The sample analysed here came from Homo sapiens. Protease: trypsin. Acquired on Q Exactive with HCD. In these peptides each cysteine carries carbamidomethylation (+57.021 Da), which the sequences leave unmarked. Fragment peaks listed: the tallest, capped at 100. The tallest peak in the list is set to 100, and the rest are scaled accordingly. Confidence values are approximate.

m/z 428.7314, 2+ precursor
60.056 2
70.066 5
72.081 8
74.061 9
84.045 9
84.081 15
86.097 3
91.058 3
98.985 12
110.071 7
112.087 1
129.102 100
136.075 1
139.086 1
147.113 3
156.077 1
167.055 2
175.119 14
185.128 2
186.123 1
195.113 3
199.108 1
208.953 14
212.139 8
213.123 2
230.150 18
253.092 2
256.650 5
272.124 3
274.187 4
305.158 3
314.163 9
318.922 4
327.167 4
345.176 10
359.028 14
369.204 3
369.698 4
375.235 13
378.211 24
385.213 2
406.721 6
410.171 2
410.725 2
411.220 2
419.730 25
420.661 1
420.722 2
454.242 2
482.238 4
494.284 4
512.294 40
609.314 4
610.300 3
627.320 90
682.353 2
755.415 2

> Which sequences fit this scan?
TKDHTVR - probable

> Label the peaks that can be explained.
72.08: imm(V); 74.06: a1; 84.08: imm(K-NH3); 110.07: imm(H); 112.09: imm(R-NH3); 175.12: y1; 212.14: b2-H2O; 213.12: b2-NH3; 230.15: b2; 253.09: int DH; 256.65: y4^2; 274.19: y2; 305.16: y5-H2O^2; 314.16: y5^2; 327.17: b3-H2O; 345.18: b3; 369.20: y6-H2O^2; 369.70: y6-NH3^2; 375.24: y3; 378.21: y6^2; 419.73: precursor-H2O^2; 454.24: a4; 482.24: b4; 494.28: y4-H2O; 512.29: y4; 609.31: y5-H2O; 610.30: y5-NH3; 627.32: y5; 682.35: b6; 755.42: y6

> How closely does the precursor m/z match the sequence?
The calculated m/z comes out at 428.7354, for an error of -9.4 ppm.

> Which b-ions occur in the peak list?
b2, b3, b4 and b6.

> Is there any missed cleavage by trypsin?
Missed cleavages: 1; C-terminal to K2.